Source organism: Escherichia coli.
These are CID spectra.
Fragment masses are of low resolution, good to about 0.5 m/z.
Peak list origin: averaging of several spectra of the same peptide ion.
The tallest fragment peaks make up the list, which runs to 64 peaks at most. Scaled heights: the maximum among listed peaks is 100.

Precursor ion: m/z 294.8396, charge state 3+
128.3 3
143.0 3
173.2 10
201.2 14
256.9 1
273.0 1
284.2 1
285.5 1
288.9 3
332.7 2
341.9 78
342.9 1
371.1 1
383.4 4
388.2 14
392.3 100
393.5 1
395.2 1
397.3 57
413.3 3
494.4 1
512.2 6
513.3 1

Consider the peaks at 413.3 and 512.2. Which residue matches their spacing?
The difference is 98.9, which corresponds to valine (V), residue mass 99.1.

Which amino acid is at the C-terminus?
Lysine, symbol K.

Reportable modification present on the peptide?
Nope.

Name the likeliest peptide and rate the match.
VTGIVEHK (confidence 0.99)

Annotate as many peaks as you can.
a2 at 173.2; b2 at 201.2; precursor-H2O+++ at 288.9; y6++ at 341.9; y7-H2O++ at 383.4; y7++ at 392.3; y3 at 413.3; y4 at 512.2; y4 M+1 at 513.3

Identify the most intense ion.
What appears at m/z 392.3 is y7++, namely the last 7 residues (TGIVEHK), charge 2+.

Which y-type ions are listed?
y3, y4, y6 and y7.

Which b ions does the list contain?
b2.

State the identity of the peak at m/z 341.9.
The ion observed at m/z 341.9 is y6++. It represents the last 6 residues (GIVEHK), charge 2+.